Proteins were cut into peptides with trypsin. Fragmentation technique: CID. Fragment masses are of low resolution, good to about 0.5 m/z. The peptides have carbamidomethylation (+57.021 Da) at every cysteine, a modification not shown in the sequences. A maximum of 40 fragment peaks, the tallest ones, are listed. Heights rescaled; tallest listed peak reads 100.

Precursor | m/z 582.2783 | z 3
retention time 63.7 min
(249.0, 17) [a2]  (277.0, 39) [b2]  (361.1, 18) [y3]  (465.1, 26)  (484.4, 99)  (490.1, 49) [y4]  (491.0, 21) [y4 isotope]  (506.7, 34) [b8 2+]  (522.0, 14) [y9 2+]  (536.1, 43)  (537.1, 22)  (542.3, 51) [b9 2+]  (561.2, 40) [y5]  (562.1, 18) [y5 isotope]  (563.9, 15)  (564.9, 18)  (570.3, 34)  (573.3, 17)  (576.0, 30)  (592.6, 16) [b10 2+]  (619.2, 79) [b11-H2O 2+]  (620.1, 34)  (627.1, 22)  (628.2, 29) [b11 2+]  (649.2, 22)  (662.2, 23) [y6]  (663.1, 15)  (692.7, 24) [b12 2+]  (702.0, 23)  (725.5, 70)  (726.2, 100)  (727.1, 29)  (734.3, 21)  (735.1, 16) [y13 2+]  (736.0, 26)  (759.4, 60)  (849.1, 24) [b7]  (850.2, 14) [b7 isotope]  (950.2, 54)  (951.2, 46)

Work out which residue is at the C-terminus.
That is arginine (R).

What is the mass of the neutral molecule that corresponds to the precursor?
Evaluating 3 × (m/z − 1.00728) gives 1743.813 Da.

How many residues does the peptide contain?
15 amino acid residues.

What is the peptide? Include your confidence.
FEPEQAFYATAESVR
Conf.: confident

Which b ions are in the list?
b2, b7, b8, b9, b10, b11 and b12.

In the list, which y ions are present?
y3, y4, y5, y6, y9 and y13.

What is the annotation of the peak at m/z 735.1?
The peak at m/z 735.1 is assigned to y13 2+, which represents the last 13 residues (PEQAFYATAESVR), charge 2+.

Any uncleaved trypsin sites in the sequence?
The peptide contains none.